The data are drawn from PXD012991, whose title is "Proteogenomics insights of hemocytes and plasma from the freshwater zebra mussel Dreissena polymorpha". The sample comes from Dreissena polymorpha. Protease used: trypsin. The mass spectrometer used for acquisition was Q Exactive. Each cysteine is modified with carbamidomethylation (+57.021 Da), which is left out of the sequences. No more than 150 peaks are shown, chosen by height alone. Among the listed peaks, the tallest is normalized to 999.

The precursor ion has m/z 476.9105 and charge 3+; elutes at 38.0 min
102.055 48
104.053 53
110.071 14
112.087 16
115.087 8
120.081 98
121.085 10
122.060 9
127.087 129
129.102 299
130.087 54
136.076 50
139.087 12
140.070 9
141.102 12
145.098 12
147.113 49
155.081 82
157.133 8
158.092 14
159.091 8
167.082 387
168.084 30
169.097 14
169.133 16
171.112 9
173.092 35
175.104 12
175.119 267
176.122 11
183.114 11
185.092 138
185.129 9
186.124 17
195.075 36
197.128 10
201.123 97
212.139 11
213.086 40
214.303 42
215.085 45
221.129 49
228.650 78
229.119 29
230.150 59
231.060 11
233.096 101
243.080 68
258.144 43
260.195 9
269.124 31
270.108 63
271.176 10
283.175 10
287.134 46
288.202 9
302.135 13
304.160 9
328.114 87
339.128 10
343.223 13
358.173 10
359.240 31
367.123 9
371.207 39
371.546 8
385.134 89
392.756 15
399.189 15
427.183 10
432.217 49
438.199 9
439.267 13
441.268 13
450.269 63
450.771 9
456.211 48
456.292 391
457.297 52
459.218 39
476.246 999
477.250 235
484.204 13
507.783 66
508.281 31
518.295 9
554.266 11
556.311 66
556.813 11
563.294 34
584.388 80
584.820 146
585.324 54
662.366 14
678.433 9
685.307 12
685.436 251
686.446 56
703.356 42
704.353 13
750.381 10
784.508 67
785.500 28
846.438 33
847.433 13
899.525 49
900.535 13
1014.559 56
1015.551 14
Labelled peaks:
102.055: a1
104.053: imm. M
112.087: imm. R-NH3
127.087: internal GP-CO
141.102: internal PA-CO
155.081: internal GP
157.133: internal AI-CO
158.092: y1-NH3
169.097: internal PA
175.119: y1
176.122: y1 iso1
183.114: internal VT-H2O
185.092: internal PD-CO
185.129: internal AI
201.123: internal VT
212.139: internal TK-H2O
213.086: internal PD
228.650: y4 2+
230.150: internal TK
231.060: internal DD
233.096: a2
243.080: b2-H2O
270.108: internal GPD
271.176: y2-NH3
288.202: y2
328.114: internal PDD
343.223: y6 2+
359.240: y3
371.207: y10 3+
385.134: internal GPDD
392.756: y7 2+
427.183: internal PDDV
439.267: y4-NH3
441.268: y8-H2O 2+
450.269: y8 2+
450.771: y8 2+ iso1
456.292: y4
457.297: y4 iso1
507.783: y9 2+
508.281: y9 2+ iso1
556.311: y10 2+
556.813: y10 2+ iso1
584.388: y5
584.820: y11 2+
585.324: y11 2+ iso1
685.436: y6
784.508: y7
899.525: y8
900.535: y8 iso1
1014.559: y9
Call: EMGPDDVTKPAIR
Certainty: very high
Modifications: none; Elemental formula: C60H101N17O21S; Theoretical neutral mass: 1427.7079 Da; Share of listed intensity explained: 49%; Cleavages seen: 11 of 12; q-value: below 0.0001; Protein: Methenyltetrahydrofolate synthase domain-containing protein (DPMN_070751, A0A9D3Z3N2); Location: 39-51; Protein's organism: Dreissena polymorpha; Measured neutral mass: 1427.710 Da; Stretches of unproven order: E1-M2